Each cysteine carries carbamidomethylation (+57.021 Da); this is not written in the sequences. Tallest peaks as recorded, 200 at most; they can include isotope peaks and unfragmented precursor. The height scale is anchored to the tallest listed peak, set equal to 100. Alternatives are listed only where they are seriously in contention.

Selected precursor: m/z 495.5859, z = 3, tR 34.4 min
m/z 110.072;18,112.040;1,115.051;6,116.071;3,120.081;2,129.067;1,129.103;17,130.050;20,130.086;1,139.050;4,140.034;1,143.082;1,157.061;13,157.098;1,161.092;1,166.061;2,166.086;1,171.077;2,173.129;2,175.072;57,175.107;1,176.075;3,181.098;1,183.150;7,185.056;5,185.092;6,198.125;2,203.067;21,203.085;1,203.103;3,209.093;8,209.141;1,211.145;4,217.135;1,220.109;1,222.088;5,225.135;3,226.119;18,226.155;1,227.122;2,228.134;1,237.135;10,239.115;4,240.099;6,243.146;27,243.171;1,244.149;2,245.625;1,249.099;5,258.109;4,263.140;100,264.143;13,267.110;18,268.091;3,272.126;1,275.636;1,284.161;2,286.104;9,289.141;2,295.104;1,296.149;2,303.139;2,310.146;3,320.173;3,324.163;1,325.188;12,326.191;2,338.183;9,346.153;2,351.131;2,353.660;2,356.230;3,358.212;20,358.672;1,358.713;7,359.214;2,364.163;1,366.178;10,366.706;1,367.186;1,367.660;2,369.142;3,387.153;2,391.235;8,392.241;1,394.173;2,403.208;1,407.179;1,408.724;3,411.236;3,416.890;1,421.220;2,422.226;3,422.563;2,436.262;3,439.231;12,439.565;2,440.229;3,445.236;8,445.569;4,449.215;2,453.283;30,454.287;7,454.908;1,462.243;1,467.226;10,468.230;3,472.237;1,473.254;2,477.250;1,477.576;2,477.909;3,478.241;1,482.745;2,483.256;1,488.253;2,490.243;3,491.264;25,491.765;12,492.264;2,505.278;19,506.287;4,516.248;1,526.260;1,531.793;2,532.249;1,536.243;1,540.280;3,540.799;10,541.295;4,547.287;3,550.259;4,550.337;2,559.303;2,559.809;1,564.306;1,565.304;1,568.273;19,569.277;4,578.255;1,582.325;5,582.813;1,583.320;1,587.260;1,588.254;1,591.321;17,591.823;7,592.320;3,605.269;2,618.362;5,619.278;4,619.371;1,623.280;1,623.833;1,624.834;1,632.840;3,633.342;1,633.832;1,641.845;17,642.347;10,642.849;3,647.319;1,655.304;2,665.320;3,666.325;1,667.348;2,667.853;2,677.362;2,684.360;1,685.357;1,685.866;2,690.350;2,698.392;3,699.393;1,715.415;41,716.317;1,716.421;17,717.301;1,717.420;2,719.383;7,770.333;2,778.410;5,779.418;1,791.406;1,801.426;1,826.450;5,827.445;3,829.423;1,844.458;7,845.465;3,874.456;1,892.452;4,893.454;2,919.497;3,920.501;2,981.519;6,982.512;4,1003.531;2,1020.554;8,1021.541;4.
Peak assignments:
- 166.09: y1 +F
- 263.14: y2 +P
- 391.24: y3 +K
- 505.28: y4 +N
- 618.36: y5 +I
- 715.42: y6 +P
- 358.21: y6++
- 844.46: y7 +E
- 981.52: y8 +H
- 491.26: y8++
- 540.80: y9++ +V
- 591.32: y10++ +T
- 641.85: y11++ +T
- 685.36: y12++ +S
- 203.07: b2 +DS
- 770.33: b7
- 488.25: y4-NH3
- 698.39: y6-NH3
- 826.45: y7-H2O
- 482.75: y8-NH3++
- 531.79: y9-H2O++
- 582.81: y10-NH3++
- 632.84: y11-H2O++
- 185.06: b2-H2O
- 286.10: b3-H2O
- 387.15: b4-H2O
- 623.28: b6-H2O
- 175.07: a2
- 175.11: internal TT-CO
- 183.15: internal PI-CO
- 185.09: internal TT-H2O
- 203.10: internal TT
- 209.14: internal VH-CO
- 211.15: internal PI
- 226.16: internal KP
- 228.13: internal IN
- 237.14: internal VH
- 239.12: internal HE-CO
- 243.15: internal NK
- 249.10: internal HE-H2O
- 267.11: internal HE
- 320.17: internal TVH-H2O
- 325.19: internal PIN
- 338.18: internal TVH
- 346.15: internal HEP-H2O
- 356.23: internal INK
- 364.16: internal HEP
- 366.18: internal VHE
- 439.23: internal TTVH
- 453.28: internal PINK
- 467.23: internal TVHE
- 477.25: internal HEPI
- 550.34: internal PINKP
- 110.07: imm(H)
- 120.08: imm(F)
- 176.08: a2 isotope
- 244.15: internal NK isotope
- 264.14: y2 isotope
- 326.19: internal PIN isotope
- 358.71: y6++ isotope
- 359.21: y6++ 2nd isotope
- 392.24: y3 isotope
- 454.29: internal PINK isotope
- 468.23: internal TVHE isotope
- 491.77: y8++ isotope
- 492.26: y8++ 2nd isotope
- 583.32: y10-NH3++ isotope
- 591.82: y10++ isotope
- 592.32: y10++ 2nd isotope
- 619.37: y5 isotope
- 633.34: y11-H2O++ isotope
- 642.35: y11++ isotope
- 642.85: y11++ 2nd isotope
- 699.39: y6-NH3 isotope
- 716.42: y6 isotope
- 717.42: y6 2nd isotope
- 845.47: y7 isotope
Candidate: DSTTVHEPINKPF (confident, 99%)
PTMs: none
Calculated mass: 1483.7307 Da
Intensity explained: 66%
Organism: Homo sapiens
Observed mass: 1483.736 Da

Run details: Source species: Homo sapiens. The technique used to fragment the peptides was HCD.